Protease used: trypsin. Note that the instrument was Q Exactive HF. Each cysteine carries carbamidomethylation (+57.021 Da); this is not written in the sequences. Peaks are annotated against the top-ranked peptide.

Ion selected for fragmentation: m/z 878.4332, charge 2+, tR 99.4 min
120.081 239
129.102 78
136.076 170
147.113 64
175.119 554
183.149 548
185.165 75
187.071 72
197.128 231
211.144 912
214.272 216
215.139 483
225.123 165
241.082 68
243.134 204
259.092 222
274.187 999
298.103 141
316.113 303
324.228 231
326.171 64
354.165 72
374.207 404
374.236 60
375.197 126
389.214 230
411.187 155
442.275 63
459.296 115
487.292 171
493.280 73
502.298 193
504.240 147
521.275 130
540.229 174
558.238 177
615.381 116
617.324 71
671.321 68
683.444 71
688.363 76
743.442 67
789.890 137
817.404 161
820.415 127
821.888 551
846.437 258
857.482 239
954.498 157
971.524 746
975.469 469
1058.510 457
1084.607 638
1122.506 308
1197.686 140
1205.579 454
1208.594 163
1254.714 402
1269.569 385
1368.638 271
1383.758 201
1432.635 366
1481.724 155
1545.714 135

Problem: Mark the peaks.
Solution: 120.081: immonium F, 136.076: immonium Y, 175.119: y1, 183.149: a2, 211.144: b2, 324.228: b3, 374.207: int. PLY, 375.197: y3, 459.296: a4, 487.292: b4, 504.240: y4, 521.275: int. PLYF, 617.324: y5, 688.363: y6, 789.890: y14-CH4SO++, 817.404: y7, 820.415: b7-H2O, 821.888: y14++, 846.437: precursor-CH4SO++, 975.469: y9, 1058.510: y10-CH4SO, 1122.506: y10, 1205.579: y11-CH4SO, 1269.569: y11, 1368.638: y12-CH4SO, 1432.635: y12, 1481.724: y13-CH4SO, 1545.714: y13

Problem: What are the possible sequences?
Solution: IPLYFM(+15.99)GTEALEAER [99%]
Probable co-eluting peptide: EIEEGLINNQILDVR (2+, m/z 877.97): 243.134: b2, 274.187: y2, 389.214: y3, 502.298: y4, 558.238: b5, 615.381: y5, 671.321: b6, 743.442: y6, 857.482: y7, 971.524: y8, 1084.607: y9, 1197.686: y10, 1254.714: y11, 1383.758: y12